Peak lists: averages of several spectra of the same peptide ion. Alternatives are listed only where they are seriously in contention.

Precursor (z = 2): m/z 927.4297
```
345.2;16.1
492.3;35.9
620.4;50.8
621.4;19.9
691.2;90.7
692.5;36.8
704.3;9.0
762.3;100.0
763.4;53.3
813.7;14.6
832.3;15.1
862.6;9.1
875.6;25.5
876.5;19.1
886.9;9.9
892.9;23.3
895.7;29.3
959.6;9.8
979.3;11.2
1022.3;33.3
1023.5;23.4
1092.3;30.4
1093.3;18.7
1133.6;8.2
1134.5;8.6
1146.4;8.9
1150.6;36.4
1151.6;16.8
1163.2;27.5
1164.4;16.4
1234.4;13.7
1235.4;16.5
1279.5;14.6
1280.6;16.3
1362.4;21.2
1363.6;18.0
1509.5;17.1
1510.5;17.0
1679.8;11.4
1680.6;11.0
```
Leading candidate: LDC(cam)DAEQM(ox)IAAQFGLR (0.99)
Mods: carbamidomethylation on C3 and oxidation on M8; Elemental formula: C77H124N22O27S2; Explained intensity: 76%; Backbone bonds with an ion: 11 of 15; Protein's organism: Escherichia coli; Residues the ladder does not order: L1-D2, C3-A5, G14-L15
What each peak is: 345.2 y3, 492.3 y4, 620.4 y5, 621.4 y5 13C, 691.2 y6, 704.3 b6, 762.3 y7, 763.4 y7 13C, 813.7 y14++, 832.3 b7, 875.6 y8, 979.3 b8, 1022.3 y9, 1092.3 b9, 1093.3 b9 13C, 1133.6 y10-NH3, 1146.4 b10-NH3, 1150.6 y10, 1151.6 y10 13C, 1163.2 b10, 1234.4 b11, 1279.5 y11, 1362.4 b12, 1363.6 b12 13C, 1509.5 b13, 1510.5 b13 13C, 1679.8 b15

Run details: Sample origin: Escherichia coli. Spectra were acquired by CID fragmentation. The fragment scans are low resolution (about ±0.5 m/z).